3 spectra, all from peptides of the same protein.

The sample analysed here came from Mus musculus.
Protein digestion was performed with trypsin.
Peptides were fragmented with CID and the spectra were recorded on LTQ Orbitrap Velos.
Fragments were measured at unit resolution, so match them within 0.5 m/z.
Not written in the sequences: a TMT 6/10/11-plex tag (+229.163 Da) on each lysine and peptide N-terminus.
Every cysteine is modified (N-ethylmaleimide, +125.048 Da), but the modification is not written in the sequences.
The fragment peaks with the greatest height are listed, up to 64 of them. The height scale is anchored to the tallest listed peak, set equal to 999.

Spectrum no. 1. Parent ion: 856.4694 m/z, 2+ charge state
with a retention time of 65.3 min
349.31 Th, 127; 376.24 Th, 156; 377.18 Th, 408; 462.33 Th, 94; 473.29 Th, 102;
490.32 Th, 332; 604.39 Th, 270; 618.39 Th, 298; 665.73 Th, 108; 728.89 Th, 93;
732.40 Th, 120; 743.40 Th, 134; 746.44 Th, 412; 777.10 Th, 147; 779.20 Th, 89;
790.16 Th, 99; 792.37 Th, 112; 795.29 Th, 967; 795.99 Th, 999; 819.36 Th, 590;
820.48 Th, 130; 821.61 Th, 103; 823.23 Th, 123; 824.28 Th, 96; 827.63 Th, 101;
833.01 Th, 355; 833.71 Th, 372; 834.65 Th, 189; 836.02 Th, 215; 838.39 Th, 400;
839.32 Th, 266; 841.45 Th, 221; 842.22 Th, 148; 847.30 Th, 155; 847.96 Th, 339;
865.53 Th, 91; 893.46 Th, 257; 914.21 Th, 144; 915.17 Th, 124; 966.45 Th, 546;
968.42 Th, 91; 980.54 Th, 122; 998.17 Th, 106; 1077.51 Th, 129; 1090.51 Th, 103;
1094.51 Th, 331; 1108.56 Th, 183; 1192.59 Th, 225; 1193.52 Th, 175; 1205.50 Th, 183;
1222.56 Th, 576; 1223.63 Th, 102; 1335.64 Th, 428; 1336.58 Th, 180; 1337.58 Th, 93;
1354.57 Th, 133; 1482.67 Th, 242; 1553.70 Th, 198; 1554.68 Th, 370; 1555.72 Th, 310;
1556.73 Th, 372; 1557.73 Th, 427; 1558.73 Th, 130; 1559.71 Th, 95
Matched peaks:
y1 +K: 376.24
y2 +C: 604.39
y3 +Q: 732.40
y4 +S: 819.36
y5 +F: 966.45
y6 +Q: 1094.51
y7 +Q: 1222.56
y8 +I: 1335.64
b1 +F: 377.18
b2 +I: 490.32
b3 +Q: 618.39
b4 +Q: 746.44
b5 +F: 893.46
b6 +S: 980.54
b7 +Q: 1108.56
y6-NH3: 1077.51
y7-NH3: 1205.50
b2-NH3: 473.29
b7-H2O: 1090.51
a1: 349.31
a2: 462.33
precursor-H2O++: 847.30
y4 iso1: 820.48
y7 iso1: 1223.63
Sequence: FIQQFSQCK
Reliability: 99%

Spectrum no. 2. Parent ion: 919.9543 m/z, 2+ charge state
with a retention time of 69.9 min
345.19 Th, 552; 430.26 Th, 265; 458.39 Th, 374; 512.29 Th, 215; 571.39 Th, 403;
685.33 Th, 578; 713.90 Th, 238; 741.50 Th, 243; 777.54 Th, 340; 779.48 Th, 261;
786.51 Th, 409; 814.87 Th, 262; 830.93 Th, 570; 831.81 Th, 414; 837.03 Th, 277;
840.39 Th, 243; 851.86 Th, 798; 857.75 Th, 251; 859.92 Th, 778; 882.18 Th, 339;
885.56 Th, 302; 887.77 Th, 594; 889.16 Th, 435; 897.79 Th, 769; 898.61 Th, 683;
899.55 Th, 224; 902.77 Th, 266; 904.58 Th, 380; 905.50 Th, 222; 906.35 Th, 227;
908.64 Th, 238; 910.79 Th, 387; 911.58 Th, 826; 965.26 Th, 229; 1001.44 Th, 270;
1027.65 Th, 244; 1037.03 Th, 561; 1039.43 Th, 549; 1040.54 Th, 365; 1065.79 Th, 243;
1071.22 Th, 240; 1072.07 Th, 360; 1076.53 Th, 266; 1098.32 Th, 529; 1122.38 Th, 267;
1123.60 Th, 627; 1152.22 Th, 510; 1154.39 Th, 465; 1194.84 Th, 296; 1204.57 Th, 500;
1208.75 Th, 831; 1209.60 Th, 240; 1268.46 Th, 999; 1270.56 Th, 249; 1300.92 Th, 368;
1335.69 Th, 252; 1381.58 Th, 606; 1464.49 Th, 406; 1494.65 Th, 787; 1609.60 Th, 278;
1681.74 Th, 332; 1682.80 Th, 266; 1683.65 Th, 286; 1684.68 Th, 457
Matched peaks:
y8: 1154.39
y9 +N: 1268.46
y10 +L: 1381.58
y11 +L: 1494.65
b1 +D: 345.19
b3 +LL: 571.39
b4 +N: 685.33
b6 +CY: 1076.53
b7 +Q: 1204.57
b8 +M: 1335.69
b9 +E: 1464.49
a2: 430.26
precursor-H2O++: 910.79
Sequence: DLLNCYQMETVR
Reliability: 99%

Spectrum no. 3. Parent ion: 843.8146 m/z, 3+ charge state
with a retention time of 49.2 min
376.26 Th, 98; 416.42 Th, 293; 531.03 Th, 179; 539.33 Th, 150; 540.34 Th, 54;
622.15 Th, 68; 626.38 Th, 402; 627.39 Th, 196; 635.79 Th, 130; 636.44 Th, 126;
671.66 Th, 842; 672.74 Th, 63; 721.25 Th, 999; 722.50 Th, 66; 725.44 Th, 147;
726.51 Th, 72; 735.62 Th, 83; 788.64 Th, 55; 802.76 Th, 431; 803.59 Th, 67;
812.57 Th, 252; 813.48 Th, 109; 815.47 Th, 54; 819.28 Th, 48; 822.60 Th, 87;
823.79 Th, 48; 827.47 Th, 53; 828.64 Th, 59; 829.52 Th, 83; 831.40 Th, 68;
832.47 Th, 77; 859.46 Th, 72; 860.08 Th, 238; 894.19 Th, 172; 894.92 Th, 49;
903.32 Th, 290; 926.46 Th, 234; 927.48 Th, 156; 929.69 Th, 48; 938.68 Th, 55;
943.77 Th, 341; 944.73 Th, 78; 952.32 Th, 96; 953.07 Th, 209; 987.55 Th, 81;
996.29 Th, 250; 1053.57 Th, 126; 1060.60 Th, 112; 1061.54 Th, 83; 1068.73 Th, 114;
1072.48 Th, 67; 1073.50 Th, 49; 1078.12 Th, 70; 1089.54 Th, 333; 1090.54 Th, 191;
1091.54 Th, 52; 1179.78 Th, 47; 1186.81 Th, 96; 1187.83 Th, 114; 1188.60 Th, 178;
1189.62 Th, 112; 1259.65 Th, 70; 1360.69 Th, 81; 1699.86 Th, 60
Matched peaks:
y1 +K: 376.26
y2 +Y: 539.33
y3 +S: 626.38
y4 +V: 725.44
y5 +S: 812.57
y6 +N: 926.46
y7 +Y: 1089.54
y8 +V: 1188.60
y9 +A: 1259.65
y11++ +PL: 735.62
b3 +EKD: 831.40
b3++: 416.42
b5 +QT: 1060.60
b5++: 531.03
b7++ +PL: 635.79
b8++ +A: 671.66
b9++ +V: 721.25
b10++ +Y: 802.76
b11++ +N: 859.46
b12++ +S: 903.32
b14++ +VS: 996.29
y7-NH3: 1072.48
b11-H2O: 1699.86
b12-H2O++: 894.19
b13-H2O++: 943.77
b15-H2O++: 1068.73
y2 iso1: 540.34
y3 iso1: 627.39
y6 iso1: 927.48
b5 iso1: 1061.54
y7-NH3 iso1: 1073.50
y7 iso1: 1090.54
y8 iso1: 1189.62
Sequence: EKDQTPLAVYNSVSYK
Reliability: 99%

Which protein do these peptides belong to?
Tyrosine-protein kinase JAK2 (Jak2, Q62120).

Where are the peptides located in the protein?
EKDQTPLAVYNSVSYK (192-207), FIQQFSQCK (236-244), DLLNCYQMETVR (476-487).

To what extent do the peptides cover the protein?
37 of 1132 residues; coverage 3%.